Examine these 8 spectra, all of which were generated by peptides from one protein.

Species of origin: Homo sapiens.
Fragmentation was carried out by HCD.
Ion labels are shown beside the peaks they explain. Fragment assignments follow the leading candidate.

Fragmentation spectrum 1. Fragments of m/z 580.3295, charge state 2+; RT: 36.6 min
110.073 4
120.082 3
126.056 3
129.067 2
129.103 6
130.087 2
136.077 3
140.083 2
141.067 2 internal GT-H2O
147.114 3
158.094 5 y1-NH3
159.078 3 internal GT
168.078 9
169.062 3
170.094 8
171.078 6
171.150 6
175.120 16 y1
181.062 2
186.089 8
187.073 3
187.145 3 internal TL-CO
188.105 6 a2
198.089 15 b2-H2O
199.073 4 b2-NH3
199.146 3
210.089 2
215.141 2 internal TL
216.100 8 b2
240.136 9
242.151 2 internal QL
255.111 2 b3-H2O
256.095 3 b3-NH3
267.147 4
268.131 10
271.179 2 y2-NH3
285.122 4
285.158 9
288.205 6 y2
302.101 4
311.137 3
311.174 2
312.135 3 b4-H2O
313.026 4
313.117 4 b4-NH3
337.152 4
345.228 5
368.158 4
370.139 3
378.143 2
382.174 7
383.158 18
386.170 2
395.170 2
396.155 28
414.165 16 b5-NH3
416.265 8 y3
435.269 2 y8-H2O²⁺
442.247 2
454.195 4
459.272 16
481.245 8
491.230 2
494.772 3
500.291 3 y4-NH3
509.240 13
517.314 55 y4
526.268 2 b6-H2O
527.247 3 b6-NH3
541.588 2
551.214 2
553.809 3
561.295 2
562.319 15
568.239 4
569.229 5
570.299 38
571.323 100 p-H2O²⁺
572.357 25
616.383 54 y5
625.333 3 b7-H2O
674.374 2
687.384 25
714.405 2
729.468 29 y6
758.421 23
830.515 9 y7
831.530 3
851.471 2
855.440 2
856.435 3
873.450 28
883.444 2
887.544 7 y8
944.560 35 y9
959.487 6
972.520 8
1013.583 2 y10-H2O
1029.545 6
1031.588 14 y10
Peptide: QSGGTLVTQLR (confidence 99%)

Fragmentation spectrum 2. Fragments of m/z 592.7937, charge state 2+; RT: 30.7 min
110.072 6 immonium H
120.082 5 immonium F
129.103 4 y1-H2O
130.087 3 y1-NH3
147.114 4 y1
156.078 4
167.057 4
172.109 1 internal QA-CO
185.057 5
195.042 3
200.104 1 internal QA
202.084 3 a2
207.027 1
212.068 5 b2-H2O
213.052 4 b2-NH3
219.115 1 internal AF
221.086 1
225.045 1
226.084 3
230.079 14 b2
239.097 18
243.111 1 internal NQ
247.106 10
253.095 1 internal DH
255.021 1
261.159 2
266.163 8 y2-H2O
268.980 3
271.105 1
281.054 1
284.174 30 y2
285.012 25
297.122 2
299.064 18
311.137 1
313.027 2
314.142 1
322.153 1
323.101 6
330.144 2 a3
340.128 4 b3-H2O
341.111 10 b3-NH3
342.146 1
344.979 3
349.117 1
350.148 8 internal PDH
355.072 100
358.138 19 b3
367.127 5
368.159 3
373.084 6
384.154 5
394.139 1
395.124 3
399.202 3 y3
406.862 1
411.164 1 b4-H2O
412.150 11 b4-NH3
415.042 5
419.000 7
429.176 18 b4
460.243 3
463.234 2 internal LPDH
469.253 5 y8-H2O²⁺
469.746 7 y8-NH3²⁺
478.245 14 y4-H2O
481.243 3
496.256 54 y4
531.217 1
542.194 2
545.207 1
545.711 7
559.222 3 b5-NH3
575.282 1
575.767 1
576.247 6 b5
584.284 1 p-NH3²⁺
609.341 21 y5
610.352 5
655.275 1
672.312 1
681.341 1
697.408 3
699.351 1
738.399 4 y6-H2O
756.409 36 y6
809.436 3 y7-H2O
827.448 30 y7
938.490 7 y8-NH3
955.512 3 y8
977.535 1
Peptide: DNQAFLPDHK (confidence 99%)

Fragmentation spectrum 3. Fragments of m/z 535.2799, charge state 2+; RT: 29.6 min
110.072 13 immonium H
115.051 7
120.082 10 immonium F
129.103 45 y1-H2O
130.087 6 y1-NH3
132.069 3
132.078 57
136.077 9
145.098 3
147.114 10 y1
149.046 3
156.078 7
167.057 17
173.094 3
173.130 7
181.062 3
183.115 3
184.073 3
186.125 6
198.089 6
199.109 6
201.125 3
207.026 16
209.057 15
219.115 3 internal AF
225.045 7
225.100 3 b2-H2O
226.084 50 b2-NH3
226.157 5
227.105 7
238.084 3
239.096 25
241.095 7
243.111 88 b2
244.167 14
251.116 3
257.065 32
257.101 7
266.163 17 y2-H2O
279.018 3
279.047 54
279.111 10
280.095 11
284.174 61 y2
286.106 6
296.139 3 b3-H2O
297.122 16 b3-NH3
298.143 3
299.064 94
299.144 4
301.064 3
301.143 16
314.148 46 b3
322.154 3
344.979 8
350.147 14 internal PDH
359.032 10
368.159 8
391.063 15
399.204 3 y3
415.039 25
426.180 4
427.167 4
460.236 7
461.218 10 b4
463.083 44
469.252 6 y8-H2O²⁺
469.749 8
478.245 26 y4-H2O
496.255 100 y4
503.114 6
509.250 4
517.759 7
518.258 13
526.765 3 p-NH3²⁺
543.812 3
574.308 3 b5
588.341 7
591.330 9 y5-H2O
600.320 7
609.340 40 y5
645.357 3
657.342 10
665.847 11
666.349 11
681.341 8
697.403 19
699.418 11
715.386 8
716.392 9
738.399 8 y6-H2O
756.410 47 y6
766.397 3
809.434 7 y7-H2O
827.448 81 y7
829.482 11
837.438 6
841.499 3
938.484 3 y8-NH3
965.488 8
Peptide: NQAFLPDHK (confidence 99%)

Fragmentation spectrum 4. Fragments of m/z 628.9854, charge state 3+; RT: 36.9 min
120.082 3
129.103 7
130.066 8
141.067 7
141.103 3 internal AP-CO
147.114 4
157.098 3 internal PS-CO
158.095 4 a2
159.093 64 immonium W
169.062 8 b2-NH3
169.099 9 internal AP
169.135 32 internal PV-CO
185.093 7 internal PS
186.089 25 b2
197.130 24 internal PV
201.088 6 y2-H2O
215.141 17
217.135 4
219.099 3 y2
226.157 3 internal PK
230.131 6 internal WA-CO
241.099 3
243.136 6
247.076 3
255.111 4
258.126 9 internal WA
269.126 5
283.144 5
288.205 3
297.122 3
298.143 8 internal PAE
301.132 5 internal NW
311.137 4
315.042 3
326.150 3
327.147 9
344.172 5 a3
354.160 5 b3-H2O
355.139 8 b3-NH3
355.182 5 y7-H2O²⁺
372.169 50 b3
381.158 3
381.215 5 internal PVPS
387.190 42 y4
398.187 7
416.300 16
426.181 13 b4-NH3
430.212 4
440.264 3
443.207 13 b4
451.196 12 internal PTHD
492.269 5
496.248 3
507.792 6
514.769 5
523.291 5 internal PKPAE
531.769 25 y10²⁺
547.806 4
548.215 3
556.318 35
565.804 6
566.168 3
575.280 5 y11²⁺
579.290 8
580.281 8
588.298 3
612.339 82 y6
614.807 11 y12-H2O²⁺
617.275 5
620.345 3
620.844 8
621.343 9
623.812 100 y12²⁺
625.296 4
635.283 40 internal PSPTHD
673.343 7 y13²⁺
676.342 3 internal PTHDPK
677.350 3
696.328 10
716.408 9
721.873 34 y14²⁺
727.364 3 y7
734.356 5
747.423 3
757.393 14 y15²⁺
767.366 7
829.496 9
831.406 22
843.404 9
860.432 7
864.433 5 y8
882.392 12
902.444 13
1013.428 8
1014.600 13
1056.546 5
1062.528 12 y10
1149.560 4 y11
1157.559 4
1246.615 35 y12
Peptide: ANWAPVPSPTHDPKPAEA (confidence 99%)

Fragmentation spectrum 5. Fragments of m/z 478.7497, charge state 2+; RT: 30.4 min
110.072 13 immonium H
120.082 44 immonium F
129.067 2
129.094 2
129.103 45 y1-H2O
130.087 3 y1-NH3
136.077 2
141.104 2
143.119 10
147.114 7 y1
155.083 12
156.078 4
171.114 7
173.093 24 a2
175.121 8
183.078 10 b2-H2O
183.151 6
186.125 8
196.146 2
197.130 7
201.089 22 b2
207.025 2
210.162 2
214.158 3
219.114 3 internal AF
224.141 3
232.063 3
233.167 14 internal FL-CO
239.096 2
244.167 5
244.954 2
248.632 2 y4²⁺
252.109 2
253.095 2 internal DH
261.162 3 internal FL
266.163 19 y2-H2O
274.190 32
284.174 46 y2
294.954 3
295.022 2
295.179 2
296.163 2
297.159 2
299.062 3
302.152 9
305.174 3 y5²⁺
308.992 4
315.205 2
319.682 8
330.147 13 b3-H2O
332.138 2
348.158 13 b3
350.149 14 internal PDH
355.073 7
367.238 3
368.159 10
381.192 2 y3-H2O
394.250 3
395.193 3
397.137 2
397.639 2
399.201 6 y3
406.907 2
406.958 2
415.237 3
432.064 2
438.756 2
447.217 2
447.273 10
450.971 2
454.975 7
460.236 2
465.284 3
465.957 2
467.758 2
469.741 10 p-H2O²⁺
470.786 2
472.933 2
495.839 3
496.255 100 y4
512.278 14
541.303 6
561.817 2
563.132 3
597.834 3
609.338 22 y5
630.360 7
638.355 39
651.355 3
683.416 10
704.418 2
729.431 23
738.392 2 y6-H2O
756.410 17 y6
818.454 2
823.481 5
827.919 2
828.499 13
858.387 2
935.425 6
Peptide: Q(deam)AFLPDHK (confidence 99%)

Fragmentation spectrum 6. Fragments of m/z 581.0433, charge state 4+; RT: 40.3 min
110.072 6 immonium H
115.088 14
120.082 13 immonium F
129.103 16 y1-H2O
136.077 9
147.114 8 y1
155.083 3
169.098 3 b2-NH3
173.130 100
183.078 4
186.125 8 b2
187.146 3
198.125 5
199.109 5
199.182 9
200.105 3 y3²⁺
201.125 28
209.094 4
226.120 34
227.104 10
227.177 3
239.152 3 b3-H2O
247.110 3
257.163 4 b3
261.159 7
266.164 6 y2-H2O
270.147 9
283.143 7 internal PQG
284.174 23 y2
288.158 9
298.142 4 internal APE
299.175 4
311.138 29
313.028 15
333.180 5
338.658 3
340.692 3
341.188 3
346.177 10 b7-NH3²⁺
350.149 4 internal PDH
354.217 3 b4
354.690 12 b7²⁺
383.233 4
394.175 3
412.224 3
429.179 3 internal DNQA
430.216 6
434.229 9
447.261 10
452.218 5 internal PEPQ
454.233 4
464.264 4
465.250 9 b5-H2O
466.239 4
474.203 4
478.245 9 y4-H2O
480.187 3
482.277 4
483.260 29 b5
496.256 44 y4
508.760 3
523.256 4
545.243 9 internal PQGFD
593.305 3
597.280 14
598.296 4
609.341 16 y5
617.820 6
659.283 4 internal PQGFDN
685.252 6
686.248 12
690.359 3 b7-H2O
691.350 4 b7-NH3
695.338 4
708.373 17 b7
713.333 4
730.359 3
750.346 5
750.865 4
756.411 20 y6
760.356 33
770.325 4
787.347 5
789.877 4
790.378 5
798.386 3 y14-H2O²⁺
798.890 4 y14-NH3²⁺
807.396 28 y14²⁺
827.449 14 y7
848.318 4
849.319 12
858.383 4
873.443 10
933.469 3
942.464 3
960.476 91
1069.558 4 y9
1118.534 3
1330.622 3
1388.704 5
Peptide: GKAPEPQPQGFDNQAFLPDHK (confidence 99%)

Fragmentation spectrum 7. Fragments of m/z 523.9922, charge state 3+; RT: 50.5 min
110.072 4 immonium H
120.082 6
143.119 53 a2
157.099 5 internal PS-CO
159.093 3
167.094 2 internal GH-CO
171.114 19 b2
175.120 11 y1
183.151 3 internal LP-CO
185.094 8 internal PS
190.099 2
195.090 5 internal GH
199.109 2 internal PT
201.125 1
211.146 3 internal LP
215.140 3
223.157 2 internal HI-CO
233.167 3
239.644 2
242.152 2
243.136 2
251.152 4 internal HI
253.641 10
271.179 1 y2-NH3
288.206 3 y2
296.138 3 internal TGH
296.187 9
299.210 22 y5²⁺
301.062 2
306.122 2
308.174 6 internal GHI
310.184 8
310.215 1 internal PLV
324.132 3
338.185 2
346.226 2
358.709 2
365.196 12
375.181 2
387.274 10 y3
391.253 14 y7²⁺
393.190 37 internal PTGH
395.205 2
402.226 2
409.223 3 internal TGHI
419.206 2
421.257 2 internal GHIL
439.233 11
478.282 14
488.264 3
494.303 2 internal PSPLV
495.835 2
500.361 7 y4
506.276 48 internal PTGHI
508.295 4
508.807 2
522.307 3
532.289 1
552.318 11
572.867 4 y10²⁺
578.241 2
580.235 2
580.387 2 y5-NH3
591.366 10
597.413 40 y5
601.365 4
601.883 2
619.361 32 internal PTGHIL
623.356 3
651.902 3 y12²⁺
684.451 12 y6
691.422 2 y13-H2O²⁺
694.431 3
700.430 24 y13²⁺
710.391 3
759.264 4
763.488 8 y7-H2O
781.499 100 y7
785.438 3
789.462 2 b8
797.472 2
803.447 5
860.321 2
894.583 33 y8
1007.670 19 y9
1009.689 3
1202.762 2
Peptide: AVPTGHILPSPLVLR (confidence 99%)

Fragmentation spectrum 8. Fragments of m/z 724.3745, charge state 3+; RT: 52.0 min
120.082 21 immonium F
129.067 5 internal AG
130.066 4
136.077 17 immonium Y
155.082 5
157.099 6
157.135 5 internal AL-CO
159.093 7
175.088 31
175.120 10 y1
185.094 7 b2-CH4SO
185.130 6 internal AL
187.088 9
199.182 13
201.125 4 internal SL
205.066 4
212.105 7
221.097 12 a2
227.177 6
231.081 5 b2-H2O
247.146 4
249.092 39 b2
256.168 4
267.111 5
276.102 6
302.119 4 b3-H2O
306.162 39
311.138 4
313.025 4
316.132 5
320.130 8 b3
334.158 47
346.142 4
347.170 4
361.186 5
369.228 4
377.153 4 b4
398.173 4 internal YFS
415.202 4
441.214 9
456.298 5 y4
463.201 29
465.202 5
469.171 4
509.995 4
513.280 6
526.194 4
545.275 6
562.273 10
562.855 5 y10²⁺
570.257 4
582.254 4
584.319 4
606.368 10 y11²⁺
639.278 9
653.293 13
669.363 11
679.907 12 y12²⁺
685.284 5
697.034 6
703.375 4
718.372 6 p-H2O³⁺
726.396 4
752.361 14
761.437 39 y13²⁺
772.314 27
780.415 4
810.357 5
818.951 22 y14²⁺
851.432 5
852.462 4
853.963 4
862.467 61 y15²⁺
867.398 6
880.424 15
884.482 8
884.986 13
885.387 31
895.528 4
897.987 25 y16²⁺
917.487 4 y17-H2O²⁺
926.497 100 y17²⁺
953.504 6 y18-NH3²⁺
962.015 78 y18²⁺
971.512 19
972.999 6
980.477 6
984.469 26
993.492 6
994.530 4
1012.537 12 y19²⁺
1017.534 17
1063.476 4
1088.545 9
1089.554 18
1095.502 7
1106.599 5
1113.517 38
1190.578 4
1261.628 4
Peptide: M(ox)TAGASDYFSLVSVNRPALR (confidence 99%)

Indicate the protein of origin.
Cadherin-related family member 5 (CDHR5, Q9HBB8).

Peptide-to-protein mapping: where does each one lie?
QSGGTLVTQLR (99-109), MTAGASDYFSLVSVNRPALR (167-186), AVPTGHILPSPLVLR (256-270), GKAPEPQPQGFDNQAFLPDHK (703-723), DNQAFLPDHK (714-723), NQAFLPDHK (715-723), QAFLPDHK (716-723), ANWAPVPSPTHDPKPAEA (724-741).

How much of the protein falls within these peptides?
The protein has 845 residues and they cover 85 of them (10%).